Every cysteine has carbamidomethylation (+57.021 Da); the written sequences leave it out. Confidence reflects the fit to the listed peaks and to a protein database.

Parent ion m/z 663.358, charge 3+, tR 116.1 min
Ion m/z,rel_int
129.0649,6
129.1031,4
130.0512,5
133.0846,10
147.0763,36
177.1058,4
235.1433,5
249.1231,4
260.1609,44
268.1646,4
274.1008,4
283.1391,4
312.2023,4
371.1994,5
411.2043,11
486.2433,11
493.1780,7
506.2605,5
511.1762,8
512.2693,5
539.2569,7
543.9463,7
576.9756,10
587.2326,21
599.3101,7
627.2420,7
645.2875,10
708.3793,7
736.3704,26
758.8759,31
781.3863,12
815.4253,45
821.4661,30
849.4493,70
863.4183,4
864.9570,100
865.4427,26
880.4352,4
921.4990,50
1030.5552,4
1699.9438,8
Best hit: DRVDLHLPGQQQELVIQ
ID confidence: 0.99
Modified residues: none
Chemical formula: C86H142N26O28
Calculated monoisotopic mass: 1987.0487 Da
Neutral mass: 1987.052 Da
Termini: one end was not made by the enzyme
Marked peaks: b15(2+) (864.96) | b7 (849.45) | b16(2+) (921.50) | b14(2+) (815.43) | y2 (260.16) | y1 (147.08) | b13(2+) (758.88) | a7 (821.47) | b6 (736.37) | a6 (708.38) | int PGQQQ (539.26) | b5 (599.31) | y1-H2O (129.06) | y1-NH3 (130.05) | b3 (371.20) | int LPG (268.16) | int PGQ (283.14)

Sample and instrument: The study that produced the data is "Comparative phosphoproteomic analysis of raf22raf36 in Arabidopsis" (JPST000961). Source organism: Arabidopsis thaliana. The digesting enzyme was trypsin. The instrument in this experiment was TripleTOF 5600.